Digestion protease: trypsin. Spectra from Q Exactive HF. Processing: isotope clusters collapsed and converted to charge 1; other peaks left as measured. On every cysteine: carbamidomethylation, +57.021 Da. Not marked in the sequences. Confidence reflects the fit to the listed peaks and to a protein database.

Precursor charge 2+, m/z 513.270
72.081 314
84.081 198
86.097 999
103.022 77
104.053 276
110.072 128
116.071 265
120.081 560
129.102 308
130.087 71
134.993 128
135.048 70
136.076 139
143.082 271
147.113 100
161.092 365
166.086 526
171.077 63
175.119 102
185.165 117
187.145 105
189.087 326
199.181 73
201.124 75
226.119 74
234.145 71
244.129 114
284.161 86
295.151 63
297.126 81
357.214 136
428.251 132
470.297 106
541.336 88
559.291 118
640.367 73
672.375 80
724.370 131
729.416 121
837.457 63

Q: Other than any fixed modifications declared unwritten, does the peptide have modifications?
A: None.

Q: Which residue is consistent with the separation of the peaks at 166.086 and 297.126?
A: The gap amounts to 131.040; the matching residue is methionine (M) at residue mass 131.040.

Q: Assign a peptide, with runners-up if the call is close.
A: STIDKIAMF (prob. 98%)

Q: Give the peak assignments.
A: immonium K-NH3 84.08 | immonium L/I 86.10 | immonium M 104.05 | immonium F 120.08 | a2 161.09 | y1 166.09 | b2-H2O 171.08 | b2 189.09 | internal DK 244.13 | b3-H2O 284.16 | y2 297.13 | internal IDK 357.21 | internal DKIA 428.25 | internal IDKI 470.30 | b6-H2O 640.37 | y6 724.37 | b7 729.42 | y7 837.46

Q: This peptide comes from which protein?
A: CTP synthase 2 (URA8, P38627, Saccharomyces cerevisiae), residues 223 to 231.